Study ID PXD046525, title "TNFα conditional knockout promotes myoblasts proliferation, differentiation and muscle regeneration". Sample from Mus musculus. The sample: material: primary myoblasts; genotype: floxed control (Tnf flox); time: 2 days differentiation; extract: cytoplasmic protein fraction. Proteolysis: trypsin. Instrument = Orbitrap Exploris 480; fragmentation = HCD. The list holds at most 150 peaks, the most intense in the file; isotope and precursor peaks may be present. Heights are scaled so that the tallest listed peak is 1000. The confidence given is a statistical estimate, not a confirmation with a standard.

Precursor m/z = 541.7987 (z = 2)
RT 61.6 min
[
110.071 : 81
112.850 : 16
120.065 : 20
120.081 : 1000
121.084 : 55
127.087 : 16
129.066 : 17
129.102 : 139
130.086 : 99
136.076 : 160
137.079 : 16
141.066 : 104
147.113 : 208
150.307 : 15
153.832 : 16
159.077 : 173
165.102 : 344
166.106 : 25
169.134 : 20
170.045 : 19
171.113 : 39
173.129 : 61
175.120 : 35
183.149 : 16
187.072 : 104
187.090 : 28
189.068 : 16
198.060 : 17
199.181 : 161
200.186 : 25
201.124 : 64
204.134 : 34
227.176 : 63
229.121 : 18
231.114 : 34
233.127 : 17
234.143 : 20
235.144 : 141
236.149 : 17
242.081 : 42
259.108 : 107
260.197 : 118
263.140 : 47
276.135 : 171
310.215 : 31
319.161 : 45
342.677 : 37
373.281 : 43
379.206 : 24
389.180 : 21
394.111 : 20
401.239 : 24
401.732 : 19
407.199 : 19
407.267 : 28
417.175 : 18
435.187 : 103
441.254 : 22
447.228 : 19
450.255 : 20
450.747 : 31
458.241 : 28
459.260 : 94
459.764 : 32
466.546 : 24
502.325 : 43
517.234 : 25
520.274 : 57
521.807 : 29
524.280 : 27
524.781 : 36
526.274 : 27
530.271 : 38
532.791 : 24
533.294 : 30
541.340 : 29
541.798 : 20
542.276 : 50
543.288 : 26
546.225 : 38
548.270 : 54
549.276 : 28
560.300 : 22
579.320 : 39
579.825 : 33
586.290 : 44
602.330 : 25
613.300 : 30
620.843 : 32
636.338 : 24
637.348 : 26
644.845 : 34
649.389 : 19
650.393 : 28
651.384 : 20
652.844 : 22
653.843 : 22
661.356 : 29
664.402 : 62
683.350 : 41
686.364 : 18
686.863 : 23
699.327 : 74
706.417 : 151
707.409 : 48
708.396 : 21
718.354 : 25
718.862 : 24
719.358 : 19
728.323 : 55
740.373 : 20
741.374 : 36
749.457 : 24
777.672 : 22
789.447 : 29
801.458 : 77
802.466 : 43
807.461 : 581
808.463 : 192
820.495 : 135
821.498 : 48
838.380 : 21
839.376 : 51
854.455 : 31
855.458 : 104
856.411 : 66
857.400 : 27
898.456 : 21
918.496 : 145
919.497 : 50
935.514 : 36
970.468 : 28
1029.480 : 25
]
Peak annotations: y1 +K at 147.11, y2 +L at 260.20, y3 +I at 373.28, y4 +E at 502.33, y5 +F at 649.39, y6 +G at 706.42, y7 +T at 807.46, y8 +Q at 935.51, b2 +FQ at 276.14, y1-H2O at 129.10, y1-NH3 at 130.09, y7-H2O at 789.45, y8-NH3 at 918.50, y8-H2O 2+ at 459.26, b2-NH3 at 259.11, b4-NH3 at 417.18, p-H2O 2+ at 532.79, p 2+ at 541.80, int. TG-H2O at 141.07, int. TG at 159.08, int. IL-CO at 199.18, int. IL at 227.18, int. TGFE at 435.19, imm(F) at 120.08, imm(F) 13C at 121.08, int. IL-CO 13C at 200.19, y8-H2O 2+ 13C at 459.76, p-H2O 2+ 13C at 533.29, y7 13C at 808.46, y8-NH3 13C at 919.50
Possible peptides: {"FQTGFEILK": 0.99}
Chemical formula: C52H79N11O14
Error: +1.9 ppm
Species: Mus musculus
Precursor neutral mass: 1081.583 Da
Order not fixed by the main ion series: none